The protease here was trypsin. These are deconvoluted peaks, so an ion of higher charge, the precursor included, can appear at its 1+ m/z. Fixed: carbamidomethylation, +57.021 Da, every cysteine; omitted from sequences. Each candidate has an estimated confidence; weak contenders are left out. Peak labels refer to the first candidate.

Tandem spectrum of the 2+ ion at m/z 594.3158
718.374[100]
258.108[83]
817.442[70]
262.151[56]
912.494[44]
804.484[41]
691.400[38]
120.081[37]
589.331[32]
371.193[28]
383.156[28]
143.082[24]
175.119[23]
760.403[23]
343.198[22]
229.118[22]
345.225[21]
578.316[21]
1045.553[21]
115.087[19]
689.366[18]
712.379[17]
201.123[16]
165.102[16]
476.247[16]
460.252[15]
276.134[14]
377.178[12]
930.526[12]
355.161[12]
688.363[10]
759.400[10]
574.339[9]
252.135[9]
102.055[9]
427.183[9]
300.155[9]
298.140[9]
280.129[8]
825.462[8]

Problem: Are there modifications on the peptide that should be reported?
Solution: No, none to report.

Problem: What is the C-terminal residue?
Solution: Arginine, i.e. R.

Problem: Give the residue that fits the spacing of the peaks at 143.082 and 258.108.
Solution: The distance between the peaks is 115.026, which fits the residue mass of aspartate (D), 115.027.

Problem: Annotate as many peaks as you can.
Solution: 175.119: y_1, 262.151: y_2, 377.178: y_3, 476.247: y_4, 589.331: y_5, 718.374: y_6, 817.442: y_7, 930.526: y_8, 1045.553: y_9, 143.082: b_2, 258.108: b_3, 371.193: b_4, 115.087: a_2, 343.198: a_4, 201.123: internal DL-CO, 229.118: internal DL, 300.155: internal ADL, 102.055: immonium E

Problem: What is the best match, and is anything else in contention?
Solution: AADLVELVDSR, 99%